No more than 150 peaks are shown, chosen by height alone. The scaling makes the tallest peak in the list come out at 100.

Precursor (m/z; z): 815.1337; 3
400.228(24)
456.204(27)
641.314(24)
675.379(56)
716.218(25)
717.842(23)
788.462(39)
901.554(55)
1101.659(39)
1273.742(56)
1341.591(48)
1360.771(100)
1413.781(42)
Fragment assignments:
ion	m/z
y7	675.379
y8 +L	788.462
y9 +I	901.554
y11 +SI	1101.659
y13 +TA	1273.742
y14 +S	1360.771
y15-H2O	1413.781
b5-H2O	456.204
Putative peptide: ADVSTIALGIAASTASIILGAGTK[Carbamidomethyl]GK [very weak]
Precursor neutral mass: 2442.379 Da

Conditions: The analysed material came from Arabidopsis thaliana. Experimental condition: material: rosette leaf, StrepTactin affinity eluate. Proteins were cut into peptides with trypsin. These spectra were measured on Q Exactive.